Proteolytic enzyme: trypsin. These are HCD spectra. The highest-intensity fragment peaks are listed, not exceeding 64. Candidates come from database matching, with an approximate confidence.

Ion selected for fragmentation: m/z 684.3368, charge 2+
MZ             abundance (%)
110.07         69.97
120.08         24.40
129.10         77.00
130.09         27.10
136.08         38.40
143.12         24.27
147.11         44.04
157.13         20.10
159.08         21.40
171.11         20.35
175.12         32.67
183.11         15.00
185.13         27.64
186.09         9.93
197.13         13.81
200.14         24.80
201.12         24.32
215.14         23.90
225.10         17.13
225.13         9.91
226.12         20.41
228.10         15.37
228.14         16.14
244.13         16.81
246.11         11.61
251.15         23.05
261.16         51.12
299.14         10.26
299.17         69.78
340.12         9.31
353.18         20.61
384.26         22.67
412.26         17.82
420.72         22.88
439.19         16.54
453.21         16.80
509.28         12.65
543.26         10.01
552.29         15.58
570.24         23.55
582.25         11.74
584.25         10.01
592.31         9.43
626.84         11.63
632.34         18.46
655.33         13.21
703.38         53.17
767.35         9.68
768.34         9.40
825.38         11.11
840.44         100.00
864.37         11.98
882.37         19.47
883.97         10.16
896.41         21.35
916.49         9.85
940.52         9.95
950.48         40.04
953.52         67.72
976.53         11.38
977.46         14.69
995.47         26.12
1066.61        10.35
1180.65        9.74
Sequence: TGSATPMNVTFNK [near certain, 99%]
Elemental formula: C58H94N16O20S
Monoisotopic mass: 1366.6551 Da
Mass error: +2.9 ppm
Backbone bonds with an ion: 6 of 12
Measured neutral mass: 1366.659 Da
Interpreted peaks: 147.11 (y1 +K); 261.16 (y2 +N); 509.28 (y4 +TF); 950.48 (y8); 159.08 (b2 +TG); 246.11 (b3 +S); 129.10 (y1-H2O); 130.09 (y1-NH3); 244.13 (y2-NH3); 353.18 (y6-NH3^2); 228.10 (b3-H2O); 299.14 (b4-H2O); 120.08 (F immonium)